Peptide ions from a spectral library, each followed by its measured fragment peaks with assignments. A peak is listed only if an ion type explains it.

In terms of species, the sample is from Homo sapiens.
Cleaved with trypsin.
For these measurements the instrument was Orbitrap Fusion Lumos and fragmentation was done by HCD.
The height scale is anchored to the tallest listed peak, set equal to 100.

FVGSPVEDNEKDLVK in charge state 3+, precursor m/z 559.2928
	1188.614/5 "y10"
	1089.542/18 "y9"
	960.497/7 "y8"
	716.360/4 "b7"
	715.366/13 "y13(2+)"
	706.357/5 "y13-18(2+)"
	643.337/42 "y11(2+)"
	326.173/6 "int PVE"
	247.145/13 "b2"
	246.181/5 "y2"
	219.150/67 "a2"
	147.113/24 "y1"
	130.087/12 "y1-17"
	129.103/29 "y1-18"
	120.081/100 "imm. F"
How sure: firm

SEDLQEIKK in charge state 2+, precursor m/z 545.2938
	873.507/60 "y7"
	758.484/18 "y6"
	645.398/21 "y5"
	628.374/10 "y5-17"
	536.285/22 "prec-18(2+)"
	517.342/12 "y4"
	492.772/8 "y8-18(2+)"
	486.221/19 "int EDLQ"
	437.261/8 "y7(2+)"
	388.294/10 "y3"
	332.109/36 "b3"
	275.209/21 "y2"
	217.083/42 "b2"
	189.087/67 "a2"
	147.113/56 "y1"
	130.087/35 "y1-17"
	129.103/100 "y1-18"
How sure: firm